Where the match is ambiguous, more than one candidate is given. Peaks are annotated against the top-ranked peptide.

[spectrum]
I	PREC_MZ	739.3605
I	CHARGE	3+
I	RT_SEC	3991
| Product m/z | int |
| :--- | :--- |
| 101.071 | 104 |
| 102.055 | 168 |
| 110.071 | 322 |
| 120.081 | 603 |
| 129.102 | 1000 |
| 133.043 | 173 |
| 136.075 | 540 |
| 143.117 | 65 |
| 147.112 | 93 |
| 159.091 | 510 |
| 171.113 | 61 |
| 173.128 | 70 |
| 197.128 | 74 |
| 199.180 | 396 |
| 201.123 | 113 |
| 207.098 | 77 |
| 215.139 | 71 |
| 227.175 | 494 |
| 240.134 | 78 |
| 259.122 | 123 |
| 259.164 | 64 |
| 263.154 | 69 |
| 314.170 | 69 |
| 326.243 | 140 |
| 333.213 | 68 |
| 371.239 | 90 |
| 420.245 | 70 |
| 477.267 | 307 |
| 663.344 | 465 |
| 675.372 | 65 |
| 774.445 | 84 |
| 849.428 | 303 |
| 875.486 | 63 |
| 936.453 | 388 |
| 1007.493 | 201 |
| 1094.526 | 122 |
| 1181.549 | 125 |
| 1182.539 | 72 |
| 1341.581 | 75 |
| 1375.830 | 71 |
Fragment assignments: 147.112 [y1 +K] | 333.213 [y3 +SV] | 420.245 [y4 +S] | 477.267 [y5 +G] | 663.344 [y6 +W] | 849.428 [y7 +W] | 936.453 [y8 +S] | 1007.493 [y9 +A] | 1094.526 [y10 +S] | 1181.549 [y11 +S] | 1341.581 [y12 +C[Carbamidomethyl]] | 227.175 [b2 +LL] | 326.243 [b3 +V] | 774.445 [b7] | 875.486 [b8 +T] | 129.102 [y1-18] | 199.180 [a2] | 314.170 [int. VVD] | 133.043 [C(cam) immonium] | 136.075 [Y immonium] | 159.091 [W immonium]
Possible peptides:
* LLVVDYATC[Carbamidomethyl]SSASWWGSSVK - very strong, 99%
Modifications: carbamidomethylation on C9 | Elemental formula: C100H150N24O31S | Mass error: -1.0 ppm | Matched intensity: 71% | Bonds covered: 14 of 19 | Protein match: Chymotrypsin-like elastase family member 2A (Cela2a, P05208) | Residues: 180-199 | Neutral mass: 2215.060 Da | Order taken from the database: V4-A7, S18-V19

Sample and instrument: Organism of origin: Mus musculus. No protease digestion was performed before the peptides were measured. Source instrument: Q Exactive.